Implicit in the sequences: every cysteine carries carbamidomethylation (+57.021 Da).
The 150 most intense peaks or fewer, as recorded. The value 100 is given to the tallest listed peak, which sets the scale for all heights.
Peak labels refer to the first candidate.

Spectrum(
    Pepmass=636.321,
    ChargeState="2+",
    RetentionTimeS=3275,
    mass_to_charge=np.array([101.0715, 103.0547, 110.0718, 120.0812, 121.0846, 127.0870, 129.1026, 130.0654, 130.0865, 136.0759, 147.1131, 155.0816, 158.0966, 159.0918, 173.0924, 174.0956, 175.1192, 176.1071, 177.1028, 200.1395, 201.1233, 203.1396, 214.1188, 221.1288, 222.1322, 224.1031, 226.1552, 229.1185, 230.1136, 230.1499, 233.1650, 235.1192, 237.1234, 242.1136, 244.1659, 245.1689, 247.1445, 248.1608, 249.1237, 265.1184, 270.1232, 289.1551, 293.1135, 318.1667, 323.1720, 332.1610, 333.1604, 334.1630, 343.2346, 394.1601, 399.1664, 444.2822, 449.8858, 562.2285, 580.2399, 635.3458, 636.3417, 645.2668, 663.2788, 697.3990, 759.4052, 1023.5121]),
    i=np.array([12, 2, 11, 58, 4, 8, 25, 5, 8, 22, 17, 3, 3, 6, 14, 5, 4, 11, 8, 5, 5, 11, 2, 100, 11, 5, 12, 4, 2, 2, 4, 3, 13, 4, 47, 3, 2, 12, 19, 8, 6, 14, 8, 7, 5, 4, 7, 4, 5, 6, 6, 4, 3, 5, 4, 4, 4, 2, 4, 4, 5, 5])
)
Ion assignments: 147.1131 [y1 +K], 244.1659 [y2 +P], 343.2346 [y3 +V], 444.2822 [y4 +T], 759.4052 [y6 +EW], 1023.5121 [y8 +TY], 249.1237 [b2 +TF], 129.1026 [y1-H2O], 130.0865 [y1-NH3], 226.1552 [y2-H2O], 332.1610 [b3-H2O], 221.1288 [a2], 201.1233 [int(TV)], 237.1234 [int(TY-CO)], 265.1184 [int(TY)], 293.1135 [int(YE)], 394.1601 [int(TYE)], 580.2399 [int(TYEW)], 120.0812 [Imm-F], 136.0759 [Imm-Y], 159.0918 [Imm-W], 121.0846 [Imm-F iso1], 222.1322 [a2 iso1], 245.1689 [y2 iso1]
Top hit: TFTYEWTVPK
Estimated confidence: secure, 99%
PTMs: none | Elemental formula: C62H86N12O17 | Calculated mass: 1270.6234 Da | Bond coverage: 6 of 9 | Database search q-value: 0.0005 | Protein: Ceruloplasmin (CP, F6PQ46) | Protein positions: 513-522 | Organism: Equus caballus | Order taken from the database: T1-F2, T3-Y4, E5-W6

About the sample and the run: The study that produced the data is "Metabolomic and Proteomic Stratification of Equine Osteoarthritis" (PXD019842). Derived from Equus caballus. Recorded for this sample: material: synovial fluid; extract: ProteoMiner depleted. Digestion protease: trypsin. Acquisition was done on Q Exactive.